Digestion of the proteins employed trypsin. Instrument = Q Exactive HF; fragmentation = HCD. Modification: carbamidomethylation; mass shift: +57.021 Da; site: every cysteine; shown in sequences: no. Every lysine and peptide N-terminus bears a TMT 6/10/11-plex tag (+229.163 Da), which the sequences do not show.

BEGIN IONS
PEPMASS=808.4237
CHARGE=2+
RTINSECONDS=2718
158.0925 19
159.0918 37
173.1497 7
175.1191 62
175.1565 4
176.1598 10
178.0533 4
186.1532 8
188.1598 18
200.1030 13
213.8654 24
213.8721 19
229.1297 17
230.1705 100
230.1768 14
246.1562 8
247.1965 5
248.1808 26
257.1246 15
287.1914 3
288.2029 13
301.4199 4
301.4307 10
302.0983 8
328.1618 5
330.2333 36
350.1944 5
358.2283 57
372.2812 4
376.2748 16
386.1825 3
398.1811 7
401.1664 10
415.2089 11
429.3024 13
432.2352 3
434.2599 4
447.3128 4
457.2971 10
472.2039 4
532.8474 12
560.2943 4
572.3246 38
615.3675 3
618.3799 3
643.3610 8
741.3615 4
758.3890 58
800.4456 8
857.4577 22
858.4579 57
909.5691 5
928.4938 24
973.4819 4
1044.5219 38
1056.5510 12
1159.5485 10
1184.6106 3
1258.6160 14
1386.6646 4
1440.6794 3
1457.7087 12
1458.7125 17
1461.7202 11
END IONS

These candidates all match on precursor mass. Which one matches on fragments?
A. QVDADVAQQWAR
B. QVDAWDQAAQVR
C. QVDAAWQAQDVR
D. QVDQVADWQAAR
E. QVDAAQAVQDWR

A, i.e. QVDADVAQQWAR. Totals of matched b and y ions: 18 for A, 9 for B, 9 for C, 8 for D and 9 for E.

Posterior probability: 99%
Ion assignments: y1-NH3 158.09 | W immonium 159.09 | y1 175.12 | int AQ 200.10 | y2-NH3 229.13 | intact tag 230.17 | y2 246.16 | int QQ 257.12 | int DAD 302.10 | int AQQ 328.16 | a1 330.23 | b1 358.23 | int QWA 386.18 | int VDAD 401.17 | y3-NH3 415.21 | a2 429.30 | y3 432.24 | b2 457.30 | y4 560.29 | b3 572.32 | a4 615.37 | b4 643.36 | b5-NH3 741.36 | b5 758.39 | b6 857.46 | y7 858.46 | b7 928.49 | y8 973.48 | y9 1044.52 | b8 1056.55 | y10 1159.55 | b9 1184.61 | y11 1258.62